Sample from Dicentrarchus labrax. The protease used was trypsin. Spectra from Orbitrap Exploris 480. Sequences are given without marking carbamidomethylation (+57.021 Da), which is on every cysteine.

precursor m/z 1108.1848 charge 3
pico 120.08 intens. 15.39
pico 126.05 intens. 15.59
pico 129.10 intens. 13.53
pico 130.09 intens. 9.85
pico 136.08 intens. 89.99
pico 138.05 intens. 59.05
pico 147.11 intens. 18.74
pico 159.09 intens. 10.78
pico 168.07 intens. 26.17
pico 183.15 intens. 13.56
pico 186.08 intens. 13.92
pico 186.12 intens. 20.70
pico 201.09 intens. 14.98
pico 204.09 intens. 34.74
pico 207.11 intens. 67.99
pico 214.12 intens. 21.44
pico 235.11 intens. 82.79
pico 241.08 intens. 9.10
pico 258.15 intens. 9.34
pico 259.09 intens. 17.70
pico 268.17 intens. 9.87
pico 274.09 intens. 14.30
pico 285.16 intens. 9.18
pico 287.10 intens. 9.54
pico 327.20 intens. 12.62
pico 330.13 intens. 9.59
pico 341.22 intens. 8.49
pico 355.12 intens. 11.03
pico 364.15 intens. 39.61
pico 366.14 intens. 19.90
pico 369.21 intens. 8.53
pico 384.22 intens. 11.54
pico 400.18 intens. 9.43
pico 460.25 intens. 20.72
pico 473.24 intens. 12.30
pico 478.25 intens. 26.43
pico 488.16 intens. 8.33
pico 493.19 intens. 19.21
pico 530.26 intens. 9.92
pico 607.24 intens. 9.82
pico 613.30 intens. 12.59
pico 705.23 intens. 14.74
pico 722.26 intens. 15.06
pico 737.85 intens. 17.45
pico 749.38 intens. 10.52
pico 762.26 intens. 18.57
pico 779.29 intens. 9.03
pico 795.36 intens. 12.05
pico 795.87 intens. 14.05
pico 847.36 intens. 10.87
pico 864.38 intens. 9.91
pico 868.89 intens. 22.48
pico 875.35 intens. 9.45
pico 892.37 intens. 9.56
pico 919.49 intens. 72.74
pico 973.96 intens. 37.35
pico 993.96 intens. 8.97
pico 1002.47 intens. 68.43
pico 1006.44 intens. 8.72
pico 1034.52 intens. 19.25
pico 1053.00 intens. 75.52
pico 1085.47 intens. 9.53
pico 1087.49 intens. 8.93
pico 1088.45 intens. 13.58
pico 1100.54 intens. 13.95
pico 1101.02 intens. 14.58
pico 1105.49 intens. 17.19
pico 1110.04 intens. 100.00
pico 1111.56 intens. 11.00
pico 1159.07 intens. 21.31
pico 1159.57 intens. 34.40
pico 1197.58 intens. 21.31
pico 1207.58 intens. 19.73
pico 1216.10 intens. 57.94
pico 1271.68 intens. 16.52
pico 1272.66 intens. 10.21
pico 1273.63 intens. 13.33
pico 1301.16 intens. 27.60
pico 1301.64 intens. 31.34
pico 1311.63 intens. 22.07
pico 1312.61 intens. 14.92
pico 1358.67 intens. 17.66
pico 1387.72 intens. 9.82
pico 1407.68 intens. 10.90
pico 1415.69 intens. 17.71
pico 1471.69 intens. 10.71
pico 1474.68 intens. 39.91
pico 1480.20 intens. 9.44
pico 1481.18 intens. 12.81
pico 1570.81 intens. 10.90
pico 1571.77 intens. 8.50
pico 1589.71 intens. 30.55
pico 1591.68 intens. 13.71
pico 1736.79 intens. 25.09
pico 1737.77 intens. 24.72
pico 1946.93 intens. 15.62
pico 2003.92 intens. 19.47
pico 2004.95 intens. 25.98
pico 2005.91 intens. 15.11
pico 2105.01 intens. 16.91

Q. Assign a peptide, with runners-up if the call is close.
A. YAEENN[Deamidated]GINVLTGPIFDYNYDGLRDTTEK (prob. 98%)

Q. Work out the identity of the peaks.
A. 120.08 is imm(F), 129.10 is y1-H2O, 130.09 is y1-NH3, 136.08 is imm(Y), 147.11 is y1, 186.12 is int. NV-CO, 201.09 is int. AE, 207.11 is a2, 214.12 is int. NV, 235.11 is b2, 241.08 is int. EE-H2O, 258.15 is y2-H2O, 259.09 is int. EE, 268.17 is int. GPI, 285.16 is int. GIN, 287.10 is int. NN[Deamidated]G, 327.20 is int. INV, 330.13 is int. AEE, 364.15 is b3, 384.22 is int. GINV, 400.18 is int. NN[Deamidated]GI, 460.25 is y8++, 473.24 is int. PIFD, 478.25 is y4, 488.16 is int. EENN[Deamidated], 493.19 is b4, 607.24 is b5, 705.23 is b6-NH3, 722.26 is b6, 737.85 is y12++, 749.38 is y6, 762.26 is b7-NH3, 779.29 is b7, 795.36 is y13++, 864.38 is a8, 868.89 is y14++, 875.35 is b8-NH3, 892.37 is b8, 919.49 is y8, 973.96 is y16++, 993.96 is y17-NH3++, 1002.47 is y17++, 1034.52 is y9, 1053.00 is y18++, 1088.45 is b10-NH3, 1100.54 is y19-H2O++, 1101.02 is y19-NH3++, 1105.49 is b10, 1159.07 is y20++, 1159.57 is y20++ iso1, 1197.58 is y10, 1207.58 is y21-NH3++, 1216.10 is y21++, 1272.66 is y22++, 1301.16 is y23++, 1311.63 is y11, 1358.67 is y24++, 1415.69 is y25++, 1471.69 is y26-NH3++, 1474.68 is y12, 1480.20 is y26++, 1589.71 is y13, 1736.79 is y14, 1946.93 is y16, 2003.92 is y17, 2105.01 is y18

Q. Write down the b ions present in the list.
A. b2, b3, b4, b5, b6, b7, b8 and b10.

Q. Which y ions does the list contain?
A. y1, y4, y6, y8, y9, y10, y11, y12, y13, y14, y16, y17, y18, y20, y21, y22, y23, y24, y25 and y26.